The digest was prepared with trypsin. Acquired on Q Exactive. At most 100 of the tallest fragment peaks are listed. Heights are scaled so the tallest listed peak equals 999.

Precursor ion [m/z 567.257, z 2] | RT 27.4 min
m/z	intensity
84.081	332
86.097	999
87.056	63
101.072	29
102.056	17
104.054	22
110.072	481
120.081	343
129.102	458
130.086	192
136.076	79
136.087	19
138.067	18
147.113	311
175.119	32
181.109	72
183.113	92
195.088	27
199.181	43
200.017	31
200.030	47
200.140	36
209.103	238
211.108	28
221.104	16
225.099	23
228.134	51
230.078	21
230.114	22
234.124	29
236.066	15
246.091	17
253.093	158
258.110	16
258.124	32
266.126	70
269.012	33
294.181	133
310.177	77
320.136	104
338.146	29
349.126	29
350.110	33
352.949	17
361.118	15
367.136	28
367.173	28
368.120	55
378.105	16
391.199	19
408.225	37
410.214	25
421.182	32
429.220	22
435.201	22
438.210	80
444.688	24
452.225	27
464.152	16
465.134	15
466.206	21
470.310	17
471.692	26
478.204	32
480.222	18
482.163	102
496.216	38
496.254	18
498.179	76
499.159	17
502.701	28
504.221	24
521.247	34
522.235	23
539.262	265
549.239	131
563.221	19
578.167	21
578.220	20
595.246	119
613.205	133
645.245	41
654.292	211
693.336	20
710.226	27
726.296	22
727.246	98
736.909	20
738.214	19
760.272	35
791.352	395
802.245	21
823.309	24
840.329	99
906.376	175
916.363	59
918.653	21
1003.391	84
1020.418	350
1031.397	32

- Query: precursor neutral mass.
  With 1.00728 as the proton mass, (m/z − 1.00728) × 2 = 1132.499 Da.

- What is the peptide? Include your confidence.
  INDHDMNFK
Match confidence: confident, 99%

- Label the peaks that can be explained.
  84.08 = K-NH3 immonium | 86.10 = L/I immonium | 87.06 = N immonium | 104.05 = M immonium | 110.07 = H immonium | 120.08 = F immonium | 129.10 = y1-H2O | 130.09 = y1-NH3 | 147.11 = y1 | 200.14 = a2 | 211.11 = b2-NH3 | 225.10 = internal DH-CO | 228.13 = b2 | 230.08 = internal ND | 246.09 = internal MN | 253.09 = internal DH | 294.18 = y2 | 361.12 = internal DMN | 367.14 = internal NDH | 368.12 = internal DHD | 391.20 = y3-NH3 | 408.23 = y3 | 444.69 = y7-H2O++ | 452.23 = a4 | 480.22 = b4 | 482.16 = internal NDHD | 498.18 = internal HDMN | 499.16 = internal DHDM | 522.24 = y4-NH3 | 539.26 = y4 | 578.22 = b5-NH3 | 595.25 = b5 | 654.29 = y5 | 726.30 = b6 | 791.35 = y6 | 823.31 = b7-NH3 | 840.33 = b7 | 906.38 = y7 | 1003.39 = y8-NH3 | 1020.42 = y8